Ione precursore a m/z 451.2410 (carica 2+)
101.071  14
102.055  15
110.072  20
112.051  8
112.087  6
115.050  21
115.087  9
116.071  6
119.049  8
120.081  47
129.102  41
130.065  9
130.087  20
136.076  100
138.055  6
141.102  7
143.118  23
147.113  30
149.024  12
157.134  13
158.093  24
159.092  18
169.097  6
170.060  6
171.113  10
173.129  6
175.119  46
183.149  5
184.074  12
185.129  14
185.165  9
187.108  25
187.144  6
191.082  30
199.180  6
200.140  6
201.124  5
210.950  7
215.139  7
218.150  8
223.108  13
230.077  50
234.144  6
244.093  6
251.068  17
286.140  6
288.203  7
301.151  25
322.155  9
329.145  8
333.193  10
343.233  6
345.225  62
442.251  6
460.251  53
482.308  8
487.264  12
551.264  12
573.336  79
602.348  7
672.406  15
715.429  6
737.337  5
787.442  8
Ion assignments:
  573.34 y5
  345.23 y3
  460.25 y4
  230.08 b3
  175.12 y1
  301.15 a4
  158.09 y1-NH3
  115.05 b2
  672.41 y6
  329.15 b4
  288.20 y2
  286.14 int(LDG)
  112.09 imm R-NH3
Shortlist: {"GGDVLDGLR": "99%"}
Mods: none
Formula: C37H64N12O14
Theoretical neutral mass: 900.4665 Da
Explained intensity: 36%
Protein: Uncharacterized protein (D9Q98_006435, A0A9D4TKD1)
Stretches of unproven order: none

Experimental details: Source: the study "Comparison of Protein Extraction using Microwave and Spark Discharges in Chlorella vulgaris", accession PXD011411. Biological source: Chlorella vulgaris. The sample: material: whole cells; treatment: spark discharge; extract: pellet; time: directly processed. The sample was digested using trypsin. Instrument used: Q Exactive. Fragmentation used: HCD.